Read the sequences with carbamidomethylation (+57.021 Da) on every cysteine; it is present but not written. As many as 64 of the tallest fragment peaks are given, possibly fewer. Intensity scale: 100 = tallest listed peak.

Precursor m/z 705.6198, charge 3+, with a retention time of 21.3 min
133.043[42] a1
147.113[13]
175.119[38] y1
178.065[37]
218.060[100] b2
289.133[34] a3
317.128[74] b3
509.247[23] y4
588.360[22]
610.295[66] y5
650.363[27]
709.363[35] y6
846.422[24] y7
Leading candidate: CGVCQGDGSSCTHVTGNYR
Assignment confidence: 90%
Runners-up: none found
Elemental formula: C81H127N29O32S3; Mass error: +0.5 ppm; Explained intensity: 82%; Bond coverage: 7 of 18; Stretches of unproven order: C1-G2, C4-T12, G16-Y18

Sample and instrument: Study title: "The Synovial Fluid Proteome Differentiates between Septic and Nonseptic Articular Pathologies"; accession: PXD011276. Sampled organism(s): Equus caballus. The study profiles the equine synovial fluid proteome to find protein markers that separate septic from non-septic joint disease, and osteoarthritis from osteochondrosis. Synovial fluid from clinically diagnosed horses and from healthy abattoir joints was compared by label-free quantitative proteomics. The runs here cover the healthy, osteoarthritis and osteochondrosis groups. Recorded for this sample: material: synovial fluid; health: healthy; collection: post mortem, abattoir; extract: ProteoMiner low-abundance protein enrichment, on-bead tryptic digest. Proteins were subjected to digestion with trypsin. MS instrument: Q Exactive.